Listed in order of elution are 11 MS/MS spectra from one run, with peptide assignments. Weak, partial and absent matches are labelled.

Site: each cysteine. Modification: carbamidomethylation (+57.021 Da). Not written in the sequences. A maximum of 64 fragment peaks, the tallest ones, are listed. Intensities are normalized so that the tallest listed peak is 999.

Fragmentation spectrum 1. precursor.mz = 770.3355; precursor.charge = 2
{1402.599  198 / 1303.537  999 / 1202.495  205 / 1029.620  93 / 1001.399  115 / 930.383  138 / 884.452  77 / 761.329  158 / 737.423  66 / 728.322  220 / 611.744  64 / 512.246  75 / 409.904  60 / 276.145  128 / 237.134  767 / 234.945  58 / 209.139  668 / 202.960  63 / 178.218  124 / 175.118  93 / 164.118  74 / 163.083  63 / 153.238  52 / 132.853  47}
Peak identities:
1303.54,y12
237.13,b2
209.14,a2
728.32,y6
1202.50,b12
1402.60,y13
761.33,p-H2O^2+
930.38,y8
1001.40,y9
175.12,y1
512.25,y4
Leading candidate: HVTSNASDSESSYR
Conf.: 99%
Chemical formula: C61H94N20O27; Monoisotopic mass: 1538.6597 Da; Neutral mass: 1538.656 Da

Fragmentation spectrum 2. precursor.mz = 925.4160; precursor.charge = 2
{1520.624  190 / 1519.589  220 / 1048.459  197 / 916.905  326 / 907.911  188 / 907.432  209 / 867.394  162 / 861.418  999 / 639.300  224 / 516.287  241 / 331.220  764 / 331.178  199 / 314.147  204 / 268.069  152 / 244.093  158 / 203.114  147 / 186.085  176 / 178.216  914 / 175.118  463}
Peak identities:
331.22,y2
175.12,y1
916.91,p-NH3^2+
1519.59,b14
314.15,b4
1048.46,y8-NH3
186.09,b3
Leading candidate: GAGQQQSQEMMEVDRR
Conf.: 90%
Chemical formula: C71H120N26O28S2; Monoisotopic mass: 1848.8207 Da; Neutral mass: 1848.817 Da

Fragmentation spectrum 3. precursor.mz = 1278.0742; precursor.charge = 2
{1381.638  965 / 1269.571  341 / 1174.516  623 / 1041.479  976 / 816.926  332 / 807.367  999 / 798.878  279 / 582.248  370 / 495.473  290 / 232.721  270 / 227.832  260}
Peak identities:
807.37,y7
1041.48,y9
1381.64,y12
1174.52,b10
582.25,y5
1269.57,p-NH3^2+
Leading candidate: SKSEQQVEEEPGWPHPQSCSTK
Conf.: 60%
Neutral mass: 2554.134 Da

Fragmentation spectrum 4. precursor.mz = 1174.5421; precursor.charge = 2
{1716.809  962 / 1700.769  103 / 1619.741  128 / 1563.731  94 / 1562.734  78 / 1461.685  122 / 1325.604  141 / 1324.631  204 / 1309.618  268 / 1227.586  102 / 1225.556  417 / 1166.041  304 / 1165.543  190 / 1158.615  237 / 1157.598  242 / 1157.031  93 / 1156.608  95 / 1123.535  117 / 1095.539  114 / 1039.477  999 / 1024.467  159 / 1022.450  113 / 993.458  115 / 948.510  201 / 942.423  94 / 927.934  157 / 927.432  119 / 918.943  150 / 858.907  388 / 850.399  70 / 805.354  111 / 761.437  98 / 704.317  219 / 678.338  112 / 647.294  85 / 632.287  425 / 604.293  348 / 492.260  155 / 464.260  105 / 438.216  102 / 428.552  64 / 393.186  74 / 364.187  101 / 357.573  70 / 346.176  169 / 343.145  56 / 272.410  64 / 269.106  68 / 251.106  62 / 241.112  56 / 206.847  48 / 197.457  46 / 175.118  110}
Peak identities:
1039.48,y9
1716.81,y15
632.29,b5
1225.56,y10
858.91,y15^2+
604.29,a5
1166.04,p-NH3^2+
1309.62,b11
704.32,y6
1324.63,y11
1165.54,p-H2O^2+
346.18,b3-H2O
1024.47,b9
927.93,y16^2+ iso1
492.26,int PGTHV
1619.74,y14
1461.69,y12
927.43,y16^2+
1123.54,b10
1095.54,a10
1022.45,y9-NH3
678.34,int PGTHVW
175.12,y1
364.19,b3
1563.73,y13 iso1
942.42,y8
647.29,y5
1562.73,y13
393.19,int HPGT
850.40,y15-NH3^2+
269.11,int MH
251.11,b2
241.11,int MH-CO
Leading candidate: YSIMHPGTHVWPHTGPTNCR
Conf.: 99%
Chemical formula: C103H150N32O28S2; Monoisotopic mass: 2347.0739 Da; Neutral mass: 2347.070 Da

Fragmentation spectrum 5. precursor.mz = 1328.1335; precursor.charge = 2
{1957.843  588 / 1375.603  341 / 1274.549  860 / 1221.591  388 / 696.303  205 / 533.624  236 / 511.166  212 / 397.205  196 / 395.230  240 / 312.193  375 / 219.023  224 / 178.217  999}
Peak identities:
1274.55,y13
1957.84,y20
312.19,b3
1375.60,y14
Leading candidate: TLPLTTAPEAGEVTPSDSGGQEDSPAK
Conf.: 60%
Neutral mass: 2654.252 Da

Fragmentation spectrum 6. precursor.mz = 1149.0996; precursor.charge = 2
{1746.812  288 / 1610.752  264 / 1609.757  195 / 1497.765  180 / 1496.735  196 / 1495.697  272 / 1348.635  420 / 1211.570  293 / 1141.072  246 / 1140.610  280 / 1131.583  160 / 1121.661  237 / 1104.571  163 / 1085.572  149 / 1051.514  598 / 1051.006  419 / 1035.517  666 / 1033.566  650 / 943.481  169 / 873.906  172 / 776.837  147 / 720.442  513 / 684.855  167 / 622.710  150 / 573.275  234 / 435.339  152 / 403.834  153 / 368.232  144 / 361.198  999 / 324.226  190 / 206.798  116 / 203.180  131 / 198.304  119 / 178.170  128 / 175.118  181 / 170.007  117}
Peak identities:
361.20,y2
1035.52,y16^2+
1348.64,y10
1211.57,y9
1746.81,y13
1495.70,y11
1610.75,y12 iso1
573.28,y4
1609.76,y12
324.23,int PLL
175.12,y1
873.91,y13^2+
Leading candidate: KVPLLHNFHSFLYQPDWR
Conf.: 99%
Chemical formula: C111H157N29O25; Monoisotopic mass: 2296.1905 Da; Neutral mass: 2296.185 Da

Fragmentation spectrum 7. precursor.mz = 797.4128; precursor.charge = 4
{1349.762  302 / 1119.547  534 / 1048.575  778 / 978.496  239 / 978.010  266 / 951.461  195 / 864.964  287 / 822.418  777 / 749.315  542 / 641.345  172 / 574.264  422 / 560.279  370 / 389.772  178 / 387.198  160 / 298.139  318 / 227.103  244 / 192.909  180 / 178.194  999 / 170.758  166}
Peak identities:
822.42,y7
1119.55,y10
560.28,y10^2+
298.14,int PAE
864.96,b16^2+
978.01,b18^2+
951.46,y8
Leading candidate: VSGTVQQLPAVHHVFQPELPAEPAAYWSK
Conf.: 60%
Neutral mass: 3185.622 Da

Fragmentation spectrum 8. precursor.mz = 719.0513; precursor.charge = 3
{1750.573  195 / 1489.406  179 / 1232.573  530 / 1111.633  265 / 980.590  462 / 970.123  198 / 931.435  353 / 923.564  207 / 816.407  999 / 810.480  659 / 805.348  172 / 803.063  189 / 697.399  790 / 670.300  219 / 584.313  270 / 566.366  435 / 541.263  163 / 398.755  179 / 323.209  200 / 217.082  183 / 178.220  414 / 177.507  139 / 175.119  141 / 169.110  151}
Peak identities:
816.41,y7
697.40,b6
810.48,b7
1232.57,y11
980.59,b9
931.44,y8
584.31,b5
1111.63,b10
670.30,int PAEKDE
923.56,b8
541.26,int PAEKD
Leading candidate: NRELAILLGMLDPAEKDEK
Conf.: 90%
Chemical formula: C93H159N25O31S; Monoisotopic mass: 2154.1355 Da; Neutral mass: 2154.132 Da

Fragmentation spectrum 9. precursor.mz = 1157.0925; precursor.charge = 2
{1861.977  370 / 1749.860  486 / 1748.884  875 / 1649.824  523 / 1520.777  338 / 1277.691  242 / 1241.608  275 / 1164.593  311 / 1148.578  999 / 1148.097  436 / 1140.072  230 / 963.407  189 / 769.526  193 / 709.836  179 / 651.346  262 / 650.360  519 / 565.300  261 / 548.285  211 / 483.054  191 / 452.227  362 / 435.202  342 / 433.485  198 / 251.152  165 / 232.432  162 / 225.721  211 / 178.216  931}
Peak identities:
1148.58,p-NH3^2+
1748.88,y15
1649.82,y14
650.36,y5
1148.10,p-H2O^2+
1861.98,y16
452.23,b4
435.20,b4-NH3
1520.78,y13
1164.59,y10
1277.69,y11
548.29,b5-NH3
251.15,int HI
Leading candidate: QSVHIVENEIQASIDQIFSR
Conf.: 90%
Chemical formula: C100H161N29O34; Monoisotopic mass: 2312.1761 Da; Neutral mass: 2312.170 Da

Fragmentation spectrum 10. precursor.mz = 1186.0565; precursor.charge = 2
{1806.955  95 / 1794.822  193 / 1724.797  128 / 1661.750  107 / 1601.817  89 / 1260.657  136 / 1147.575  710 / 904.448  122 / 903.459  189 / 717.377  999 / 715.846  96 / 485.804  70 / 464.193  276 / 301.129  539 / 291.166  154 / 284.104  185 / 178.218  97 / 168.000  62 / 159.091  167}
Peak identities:
717.38,y7
1147.58,y10
301.13,b2
464.19,b3
1794.82,y16
903.46,y8
284.10,b2-NH3
159.09,Imm-W
291.17,y3
1260.66,y11
Leading candidate: WNYIASSECLPFWPESLSGK
Conf.: 90%
Chemical formula: C110H155N25O32S; Monoisotopic mass: 2370.0991 Da; Neutral mass: 2370.098 Da

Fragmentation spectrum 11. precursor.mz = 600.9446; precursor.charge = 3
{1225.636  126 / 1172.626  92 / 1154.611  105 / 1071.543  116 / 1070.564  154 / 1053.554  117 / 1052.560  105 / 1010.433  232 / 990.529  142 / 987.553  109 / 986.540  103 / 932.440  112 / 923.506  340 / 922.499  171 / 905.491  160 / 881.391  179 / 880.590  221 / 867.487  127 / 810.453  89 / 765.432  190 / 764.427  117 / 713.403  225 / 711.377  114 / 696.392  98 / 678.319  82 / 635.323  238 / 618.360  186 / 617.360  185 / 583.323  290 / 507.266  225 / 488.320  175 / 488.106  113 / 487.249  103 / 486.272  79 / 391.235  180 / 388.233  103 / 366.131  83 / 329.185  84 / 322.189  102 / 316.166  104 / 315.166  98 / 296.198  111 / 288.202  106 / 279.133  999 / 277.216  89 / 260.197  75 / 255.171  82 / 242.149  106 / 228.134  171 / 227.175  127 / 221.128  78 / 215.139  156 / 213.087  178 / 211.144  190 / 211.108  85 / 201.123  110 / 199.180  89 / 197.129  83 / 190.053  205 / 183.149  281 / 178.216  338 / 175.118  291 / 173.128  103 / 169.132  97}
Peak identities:
175.12,y1
635.32,y5
1010.43,y8
507.27,y4
881.39,y7
322.19,y2
366.13,b3
Leading candidate: SDYAQLLEDMQNAFR
Conf.: 90%
Chemical formula: C77H117N21O27S; Monoisotopic mass: 1799.8148 Da; Neutral mass: 1799.812 Da
Probable second peptide in the scan: VQSLQATFGTFESILR, 3+, precursor 599.66. Ions: b2 228.13, y2 288.20, b3 315.17, y4 488.32, y5 617.36, y6 764.43, y8 922.50

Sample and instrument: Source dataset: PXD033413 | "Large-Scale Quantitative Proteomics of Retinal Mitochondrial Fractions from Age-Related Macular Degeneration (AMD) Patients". Source organism: Homo sapiens. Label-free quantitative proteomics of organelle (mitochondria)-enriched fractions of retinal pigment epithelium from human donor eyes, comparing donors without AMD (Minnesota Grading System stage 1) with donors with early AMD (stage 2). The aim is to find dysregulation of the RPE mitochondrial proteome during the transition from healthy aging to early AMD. Experimental condition: material: retinal pigment epithelium, organelle-enriched fraction; clinical group: early AMD (Minnesota Grading System stage 2). The digestion used trypsin. The peptides were measured on Orbitrap Fusion Lumos.